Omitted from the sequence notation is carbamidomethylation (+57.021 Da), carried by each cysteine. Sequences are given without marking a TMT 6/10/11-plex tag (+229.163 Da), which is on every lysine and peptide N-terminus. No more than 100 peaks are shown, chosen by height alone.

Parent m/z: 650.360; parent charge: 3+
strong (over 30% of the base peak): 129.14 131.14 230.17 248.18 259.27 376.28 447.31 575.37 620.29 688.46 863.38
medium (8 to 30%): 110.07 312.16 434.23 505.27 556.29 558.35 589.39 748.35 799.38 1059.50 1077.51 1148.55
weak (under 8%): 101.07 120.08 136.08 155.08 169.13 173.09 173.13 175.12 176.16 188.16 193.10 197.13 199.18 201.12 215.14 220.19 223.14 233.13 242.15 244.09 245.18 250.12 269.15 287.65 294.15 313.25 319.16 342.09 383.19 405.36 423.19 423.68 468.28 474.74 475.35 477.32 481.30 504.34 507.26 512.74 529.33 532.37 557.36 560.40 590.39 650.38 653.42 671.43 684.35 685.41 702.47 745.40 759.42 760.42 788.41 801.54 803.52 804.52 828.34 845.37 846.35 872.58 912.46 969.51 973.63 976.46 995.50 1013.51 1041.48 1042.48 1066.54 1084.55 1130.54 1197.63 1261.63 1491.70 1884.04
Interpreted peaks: Imm-Q (101.07) | tag reporter (129.14) | tag reporter (131.14) | internal TA-H2O (155.08) | internal TA (173.09) | internal IT-H2O (197.13) | internal IT (215.14) | tag ion (230.17) | internal LQ (242.15) | internal DQ (244.09) | y1 (376.28) | b2 (434.23) | y2 (447.31) | b3 (505.27) | b4-CH4SO (556.29) | y3-H2O (557.36) | y3-NH3 (558.35) | y3 (575.37) | b4 (620.29) | y4-NH3 (671.43) | b5-CH4SO (684.35) | y4 (688.46) | b5 (748.35) | b6-CH4SO (799.38) | y5 (801.54) | b6-H2O (845.37) | b6-NH3 (846.35) | b6 (863.38) | y6 (872.58) | b7-CH4SO (912.46) | y7 (973.63) | b7 (976.46) | b8-CH4SO (1013.51) | b8-H2O (1059.50) | b8 (1077.51) | b9-CH4SO (1084.55) | b9-H2O (1130.54) | b9 (1148.55) | b10-CH4SO (1197.63) | b10 (1261.63)
Call: GM[+15.9949]ADQDITAILQAK, probability 90%
Molecular formula: C78[13C]8H147N19[15N]2O27S
Calculated mass: 1948.0705 Da
Backbone bonds with an ion: 12 of 13
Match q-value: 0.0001
Taxon: Bacillus subtilis

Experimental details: The sample was prepared from Bacillus subtilis PY79. Sample conditions: strain: PY79; material: mature spores; extract: high pH reversed-phase peptide fraction; fraction: 4. For digestion, trypsin was used. Measured on Orbitrap Fusion.